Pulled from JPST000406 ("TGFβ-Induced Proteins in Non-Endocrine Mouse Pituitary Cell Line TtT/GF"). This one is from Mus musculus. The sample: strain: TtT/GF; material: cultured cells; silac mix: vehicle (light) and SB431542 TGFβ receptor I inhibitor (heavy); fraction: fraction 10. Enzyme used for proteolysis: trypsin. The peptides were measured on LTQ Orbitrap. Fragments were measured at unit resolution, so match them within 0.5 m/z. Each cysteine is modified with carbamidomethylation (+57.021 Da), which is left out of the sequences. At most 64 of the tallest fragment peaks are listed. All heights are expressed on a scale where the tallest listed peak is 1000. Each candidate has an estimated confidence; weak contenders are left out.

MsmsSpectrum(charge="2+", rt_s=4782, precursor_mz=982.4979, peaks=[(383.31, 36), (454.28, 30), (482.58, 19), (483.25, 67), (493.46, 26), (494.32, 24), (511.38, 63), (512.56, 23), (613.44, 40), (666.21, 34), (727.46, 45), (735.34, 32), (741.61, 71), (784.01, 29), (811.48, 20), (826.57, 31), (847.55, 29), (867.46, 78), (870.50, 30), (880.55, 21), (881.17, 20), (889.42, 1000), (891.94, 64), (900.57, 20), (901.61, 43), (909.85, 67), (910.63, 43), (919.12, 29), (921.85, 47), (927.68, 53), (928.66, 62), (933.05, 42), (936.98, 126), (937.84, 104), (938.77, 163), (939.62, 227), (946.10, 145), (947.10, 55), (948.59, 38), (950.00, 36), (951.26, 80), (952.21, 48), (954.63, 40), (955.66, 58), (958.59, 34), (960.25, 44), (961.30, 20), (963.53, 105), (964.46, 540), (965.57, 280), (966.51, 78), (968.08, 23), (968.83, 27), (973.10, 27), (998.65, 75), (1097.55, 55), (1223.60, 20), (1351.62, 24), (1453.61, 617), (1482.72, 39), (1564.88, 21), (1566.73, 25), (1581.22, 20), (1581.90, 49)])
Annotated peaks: 383.31 is y3 | 613.44 is y5 | 741.61 is y7 | 870.50 is y8 | 998.65 is y9 | 1097.55 is y10 | 1453.61 is y13 | 727.46 is y13²⁺ | 1566.73 is y14 | 784.01 is y14²⁺ | 889.42 is y16²⁺ | 933.05 is y17²⁺ | 511.38 is b5 | 867.46 is b8 | 1223.60 is b11 | 1351.62 is b13 | 1482.72 is b14 | 1581.90 is b15 | 493.46 is b5-H2O | 948.59 is b9-H2O | 1564.88 is b15-NH3 | 483.25 is a5 | 512.56 is b5 iso1
Shortlist:
- VSPNLPCVVQEGAMVMAR(+6), probability 99%
Modifications: a heavy SILAC label on R18; Chemical formula: C76[13C]6H140N24O25S3; Calculated mass: 1962.9785 Da; Mass error: +1.4 ppm; Intensity explained: 46%; Cleavages seen: 11 of 17; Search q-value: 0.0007; From protein: Pyrroline-5-carboxylate reductase 3 (Pycr3, Q9DCC4); Position in protein: 123-140; Taxon: Mus musculus; Order not fixed by the main ion series: P3-N4, P6-V8, G12-A13, M16-R18